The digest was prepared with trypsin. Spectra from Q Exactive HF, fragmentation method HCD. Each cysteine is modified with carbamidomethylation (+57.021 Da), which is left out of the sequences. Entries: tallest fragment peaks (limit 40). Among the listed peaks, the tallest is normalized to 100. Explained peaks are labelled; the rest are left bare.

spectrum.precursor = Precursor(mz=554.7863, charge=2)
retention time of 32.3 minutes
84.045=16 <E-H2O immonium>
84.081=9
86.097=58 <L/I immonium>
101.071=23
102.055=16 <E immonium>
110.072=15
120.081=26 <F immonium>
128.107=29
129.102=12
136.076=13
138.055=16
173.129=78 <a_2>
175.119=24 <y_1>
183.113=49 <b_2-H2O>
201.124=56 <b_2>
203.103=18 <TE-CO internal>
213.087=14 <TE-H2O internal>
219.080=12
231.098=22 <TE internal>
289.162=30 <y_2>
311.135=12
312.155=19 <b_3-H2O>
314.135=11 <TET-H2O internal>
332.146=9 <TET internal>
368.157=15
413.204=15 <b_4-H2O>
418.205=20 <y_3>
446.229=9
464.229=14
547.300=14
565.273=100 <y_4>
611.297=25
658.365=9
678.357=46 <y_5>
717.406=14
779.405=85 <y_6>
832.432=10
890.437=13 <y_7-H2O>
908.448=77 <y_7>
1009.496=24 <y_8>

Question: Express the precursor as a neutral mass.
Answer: The calculation (m/z − 1.00728) × 2 returns 1107.558 Da.

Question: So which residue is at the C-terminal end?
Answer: R = arginine.

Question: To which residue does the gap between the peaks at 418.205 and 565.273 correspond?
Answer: Measured gap 147.068 versus residue mass 147.068: a match to phenylalanine (F).

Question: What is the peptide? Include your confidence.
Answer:
* VTETIFENR (confidence 99%)

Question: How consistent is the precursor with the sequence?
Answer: A theoretical m/z of 554.7853 puts the error at +1.8 ppm.

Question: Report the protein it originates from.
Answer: UDP-N-acetylglucosamine 1-carboxyvinyltransferase (murA, Q0K685), residues 322 to 330.

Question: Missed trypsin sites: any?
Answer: None present.

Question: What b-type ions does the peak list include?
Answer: b2.